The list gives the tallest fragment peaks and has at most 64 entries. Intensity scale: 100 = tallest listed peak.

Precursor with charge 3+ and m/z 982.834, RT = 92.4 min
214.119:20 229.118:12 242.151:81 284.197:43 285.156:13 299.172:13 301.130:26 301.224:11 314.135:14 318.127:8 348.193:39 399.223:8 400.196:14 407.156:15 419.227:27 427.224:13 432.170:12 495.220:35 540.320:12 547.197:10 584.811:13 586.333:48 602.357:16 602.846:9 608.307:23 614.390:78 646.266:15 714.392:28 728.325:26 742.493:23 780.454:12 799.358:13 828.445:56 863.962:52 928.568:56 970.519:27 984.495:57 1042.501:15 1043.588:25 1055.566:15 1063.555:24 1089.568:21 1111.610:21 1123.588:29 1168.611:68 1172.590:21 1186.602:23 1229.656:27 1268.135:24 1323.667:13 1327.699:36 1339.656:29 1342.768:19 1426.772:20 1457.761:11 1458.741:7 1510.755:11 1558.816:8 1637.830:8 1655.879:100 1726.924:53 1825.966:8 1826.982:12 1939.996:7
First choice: GILQYDMWNVAPTDLWDWKPLKEK (99%)
Modified residues: none; Elemental formula: C139H204N32O37S; Explained intensity: 57%; Protein match: Ribonucleoside-diphosphate reductase large subunit (Rrm1, P07742)
Marked peaks: 214.119 internal NV, 229.118 internal DL, 242.151 internal LQ, 284.197 b3, 285.156 internal NVA, 301.130 internal WN, 314.135 internal PTD, 318.127 internal MW, 400.196 internal WNV, 407.156 internal QYD, 432.170 internal MWN, 547.197 internal DMWN, 614.390 y5, 728.325 internal PTDLWD, 742.493 y6, 828.445 y13++, 863.962 y14++, 928.568 y7, 970.519 y16++, 1043.588 y8, 1063.555 y17++, 1186.602 y19++, 1229.656 y9, 1268.135 y20++, 1342.768 y10, 1457.761 y11, 1558.816 y12, 1655.879 y13, 1726.924 y14, 1825.966 y15, 1826.982 y15 isotope, 1939.996 y16

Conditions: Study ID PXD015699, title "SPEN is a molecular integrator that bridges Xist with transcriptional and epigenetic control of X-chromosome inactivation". Material from Mus musculus was analysed. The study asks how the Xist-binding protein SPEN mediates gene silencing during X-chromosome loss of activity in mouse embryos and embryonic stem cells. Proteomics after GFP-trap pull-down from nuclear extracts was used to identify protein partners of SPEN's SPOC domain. The sample: material: nuclear extract; extract: GFP-trap immunoprecipitate. Proteins were cut into peptides with trypsin. Spectra were recorded on Q Exactive HF-X using HCD fragmentation.